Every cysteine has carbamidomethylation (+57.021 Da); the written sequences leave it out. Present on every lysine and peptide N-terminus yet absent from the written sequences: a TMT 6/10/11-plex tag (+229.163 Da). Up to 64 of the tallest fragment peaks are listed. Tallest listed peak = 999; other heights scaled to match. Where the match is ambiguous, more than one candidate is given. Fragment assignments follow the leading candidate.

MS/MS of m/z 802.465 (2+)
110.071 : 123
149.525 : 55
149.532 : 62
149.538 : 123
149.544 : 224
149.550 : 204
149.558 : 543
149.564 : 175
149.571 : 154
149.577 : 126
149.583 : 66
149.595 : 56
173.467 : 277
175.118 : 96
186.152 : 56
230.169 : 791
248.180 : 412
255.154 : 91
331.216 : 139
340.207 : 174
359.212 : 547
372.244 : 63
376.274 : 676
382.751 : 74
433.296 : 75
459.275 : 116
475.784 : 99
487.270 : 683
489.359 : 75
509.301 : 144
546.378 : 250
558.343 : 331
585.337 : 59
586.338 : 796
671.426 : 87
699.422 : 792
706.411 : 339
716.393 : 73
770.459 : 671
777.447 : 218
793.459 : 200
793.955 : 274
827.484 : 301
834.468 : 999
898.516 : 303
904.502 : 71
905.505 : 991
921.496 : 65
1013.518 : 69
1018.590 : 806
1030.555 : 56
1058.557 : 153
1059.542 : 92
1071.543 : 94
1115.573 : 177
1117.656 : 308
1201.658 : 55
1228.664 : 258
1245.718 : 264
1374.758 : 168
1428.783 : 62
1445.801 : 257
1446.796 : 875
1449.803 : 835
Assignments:
376.274: y1
489.359: y2
546.378: y3
706.411: y4
777.447: y5
834.468: y6
905.505: y7
1018.590: y8
1117.656: y9
1245.718: y10
359.212: b1
487.270: b2
586.338: b3
699.422: b4
770.459: b5
827.484: b6
898.516: b7
1058.557: b8
1115.573: b9
1228.664: b10
331.216: a1
459.275: a2
558.343: a3
671.426: a4
1030.555: a8
793.459: precursor-H2O(2+)
793.955: precursor-NH3(2+)
230.169: tag ion
Likeliest peptide: EQVLAGACGLK
Conf.: almost certain, 99%
Modified residues: only the fixed ones
Theoretical neutral mass: 1602.9169 Da
Explained intensity: 65%
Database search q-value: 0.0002
Protein match: Urease (CTHT_0060560, G0SF25)

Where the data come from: Source species: Thermochaetoides thermophila. enzyme=trypsin. The peptide ions were fragmented by HCD; the mass spectrometer was Q Exactive Plus.